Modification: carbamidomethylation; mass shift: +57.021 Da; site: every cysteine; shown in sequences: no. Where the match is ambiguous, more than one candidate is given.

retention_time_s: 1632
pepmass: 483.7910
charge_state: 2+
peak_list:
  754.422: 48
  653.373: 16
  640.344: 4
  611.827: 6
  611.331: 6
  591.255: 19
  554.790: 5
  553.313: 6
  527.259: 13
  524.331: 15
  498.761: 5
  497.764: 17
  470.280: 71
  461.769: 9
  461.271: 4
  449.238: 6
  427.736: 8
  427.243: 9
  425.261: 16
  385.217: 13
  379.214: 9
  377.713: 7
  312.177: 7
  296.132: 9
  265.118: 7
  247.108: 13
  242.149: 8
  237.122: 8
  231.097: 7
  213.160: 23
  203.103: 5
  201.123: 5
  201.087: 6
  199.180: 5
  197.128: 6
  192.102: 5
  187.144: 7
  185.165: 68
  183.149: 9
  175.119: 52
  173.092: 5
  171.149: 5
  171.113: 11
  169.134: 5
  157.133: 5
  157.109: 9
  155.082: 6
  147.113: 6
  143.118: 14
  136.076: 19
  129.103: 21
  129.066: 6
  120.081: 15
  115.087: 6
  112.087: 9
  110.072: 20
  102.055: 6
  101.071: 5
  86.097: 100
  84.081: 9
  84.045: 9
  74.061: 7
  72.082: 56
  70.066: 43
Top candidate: VLTEVLHR [99%]
Mods: none
Theoretical neutral mass: 965.5658 Da
Error: +1.7 ppm
Bond coverage: 6 of 7
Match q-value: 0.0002
From protein: MoxR-type regulatory protein (FRAAL2186, Q0RNQ1)
Location: 306-313
Precursor neutral mass: 965.567 Da
Residues the ladder does not order: V1-L2
Ion assignments:
72.082  Imm-V
74.061  Imm-T
84.045  Imm-E-H2O
86.097  Imm-L/I
102.055  Imm-E
110.072  Imm-H
112.087  Imm-R-NH3
157.109  y1-H2O
175.119  y1
185.165  a2
203.103  int TE-CO
213.160  b2
231.097  int TE
312.177  y2
377.713  y6(2+)
425.261  y3
524.331  y4
653.373  y5
754.422  y6

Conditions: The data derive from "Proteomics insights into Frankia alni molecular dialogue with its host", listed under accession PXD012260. Sample from Frankia alni ACN14a. Conditions of this sample: strain: ACN14a. Digest: trypsin. Run on Q Exactive.